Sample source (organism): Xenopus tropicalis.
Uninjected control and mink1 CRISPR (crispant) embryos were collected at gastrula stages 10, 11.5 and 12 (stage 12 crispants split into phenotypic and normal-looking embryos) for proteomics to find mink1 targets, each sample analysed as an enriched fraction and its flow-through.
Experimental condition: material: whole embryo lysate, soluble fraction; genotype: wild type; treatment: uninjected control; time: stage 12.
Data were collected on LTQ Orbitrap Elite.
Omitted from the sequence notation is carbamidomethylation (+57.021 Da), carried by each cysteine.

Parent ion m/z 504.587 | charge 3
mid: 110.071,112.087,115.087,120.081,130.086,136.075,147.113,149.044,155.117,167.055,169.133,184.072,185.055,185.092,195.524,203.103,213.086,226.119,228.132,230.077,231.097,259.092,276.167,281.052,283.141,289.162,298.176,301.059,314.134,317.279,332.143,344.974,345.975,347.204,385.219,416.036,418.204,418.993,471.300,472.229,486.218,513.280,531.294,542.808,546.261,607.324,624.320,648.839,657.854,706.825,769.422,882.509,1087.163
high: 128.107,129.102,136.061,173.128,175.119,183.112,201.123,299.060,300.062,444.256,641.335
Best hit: VTETTLKQS[+79.9663]PATR
Match confidence: 0.99
Mods: phosphorylation on S9
Backbone bonds with an ion: 5 of 12
Annotation: 112.087 (immonium R-17); 173.128 (a2); 175.119 (y1); 183.112 (b2-18); 201.123 (b2); 276.167 (y2); 314.134 (internal-TET-18); 332.143 (internal-TET); 347.204 (y3); 385.219 (y7-98^2); 444.256 (y4); 513.280 (y5-98); 542.808 (y10-98^2); 607.324 (y11-98^2); 641.335 (y6-98); 657.854 (y12-98^2); 882.509 (y8-98)